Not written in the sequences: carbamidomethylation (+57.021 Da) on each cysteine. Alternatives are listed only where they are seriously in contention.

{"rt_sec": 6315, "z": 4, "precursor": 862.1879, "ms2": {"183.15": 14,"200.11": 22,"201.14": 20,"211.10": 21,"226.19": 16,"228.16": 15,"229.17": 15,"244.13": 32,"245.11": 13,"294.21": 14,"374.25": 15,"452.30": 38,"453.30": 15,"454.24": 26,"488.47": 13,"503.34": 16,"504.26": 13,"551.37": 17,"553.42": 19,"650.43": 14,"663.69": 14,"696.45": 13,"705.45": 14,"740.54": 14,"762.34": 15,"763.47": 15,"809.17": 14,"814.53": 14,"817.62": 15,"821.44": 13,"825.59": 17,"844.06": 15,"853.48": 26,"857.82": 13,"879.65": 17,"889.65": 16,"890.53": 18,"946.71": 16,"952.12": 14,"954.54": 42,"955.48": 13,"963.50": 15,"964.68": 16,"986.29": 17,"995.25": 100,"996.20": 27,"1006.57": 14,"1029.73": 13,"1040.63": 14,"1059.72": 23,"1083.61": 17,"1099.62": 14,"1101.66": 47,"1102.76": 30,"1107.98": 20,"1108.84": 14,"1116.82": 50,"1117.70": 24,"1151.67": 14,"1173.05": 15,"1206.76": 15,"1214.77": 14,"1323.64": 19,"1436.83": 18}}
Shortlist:
* KPLIPFEEFINEPLNEVLEMDKDYTFFK [secure]
Modifications: none; Precursor error: +0.6 ppm; Explained intensity: 44%; Bonds covered: 13 of 27; Protein's organism: Homo sapiens; Precursor neutral mass: 3444.722 Da; Order taken from the database: K1-P2, P5-F6, L14-V17, E19-D23, Y24-F26, F27-K28
Peak labels: {"b2": 226.19, "y2": 294.21, "b4": 452.30, "b4 M+1": 453.30, "b9++": 551.37, "b6": 696.45, "y5": 705.45, "b7 or b14-H2O++": 825.59, "p-H2O++++": 857.82, "y15++": 946.71, "b8": 954.54, "b8 M+1": 955.48, "y16++": 995.25, "y17++": 1059.72, "b9-H2O": 1083.61, "b9": 1101.66, "b9 M+1": 1102.76, "y18++": 1116.82, "y19++": 1173.05, "b10": 1214.77, "y10": 1323.64, "y11": 1436.83}

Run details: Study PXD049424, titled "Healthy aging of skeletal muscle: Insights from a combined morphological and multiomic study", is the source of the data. organism=Homo sapiens. Experimental condition: material: skeletal muscle biopsy; clinical group: healthy (no neuromuscular disorder); extract: whole tissue protein lysate, tryptic digest. The protein sample was treated with trypsin for digestion. Instrument used: Orbitrap Fusion Lumos. Fragmentation used: HCD. Fragments were measured at unit resolution, so match them within 0.5 m/z.